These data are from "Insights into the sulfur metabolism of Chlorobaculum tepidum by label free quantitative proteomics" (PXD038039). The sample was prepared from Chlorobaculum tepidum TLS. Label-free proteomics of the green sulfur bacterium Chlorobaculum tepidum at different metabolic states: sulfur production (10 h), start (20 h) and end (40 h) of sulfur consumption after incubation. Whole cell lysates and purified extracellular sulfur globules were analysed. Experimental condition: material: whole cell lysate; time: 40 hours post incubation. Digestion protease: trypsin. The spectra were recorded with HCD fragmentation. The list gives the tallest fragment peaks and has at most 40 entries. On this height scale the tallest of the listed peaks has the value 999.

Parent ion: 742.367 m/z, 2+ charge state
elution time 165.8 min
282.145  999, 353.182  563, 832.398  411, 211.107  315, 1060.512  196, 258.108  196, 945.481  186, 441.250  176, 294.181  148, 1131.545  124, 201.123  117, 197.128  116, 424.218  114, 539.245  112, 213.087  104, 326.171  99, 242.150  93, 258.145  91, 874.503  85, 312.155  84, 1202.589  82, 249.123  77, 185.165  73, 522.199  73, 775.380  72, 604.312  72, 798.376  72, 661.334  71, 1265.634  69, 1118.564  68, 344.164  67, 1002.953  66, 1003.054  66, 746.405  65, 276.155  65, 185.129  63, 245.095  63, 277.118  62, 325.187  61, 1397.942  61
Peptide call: LN(-17.03)AAADLGNGYFFK
Match probability: 0.75
Not ruled out: none
Precursor neutral mass: 1482.719 Da
Fragment assignments:
282.145  999 (b3), 353.182  563 (b4), 832.398  411 (y7), 211.107  315 (b2), 1060.512  196 (y9), 258.108  196 (AAD internal), 945.481  186 (y8), 441.250  176 (y3), 294.181  148 (y2), 1131.545  124 (y10), 201.123  117 (unknown), 197.128  116 (unknown), 424.218  114 (b5), 539.245  112 (b6), 213.087  104 (unknown), 326.171  99 (unknown), 242.150  93 (unknown), 258.145  91 (unknown), 874.503  85 (unknown), 312.155  84 (unknown), 1202.589  82 (y11), 249.123  77 (unknown), 185.165  73 (unknown), 522.199  73 (unknown), 775.380  72 (y6), 604.312  72 (y4), 798.376  72 (unknown), 661.334  71 (y5), 1265.634  69 (unknown), 1118.564  68 (unknown), 344.164  67 (unknown), 1002.953  66 (unknown), 1003.054  66 (unknown), 746.405  65 (unknown), 276.155  65 (unknown), 185.129  63 (unknown), 245.095  63 (unknown), 277.118  62 (unknown), 325.187  61 (a4), 1397.942  61 (unknown)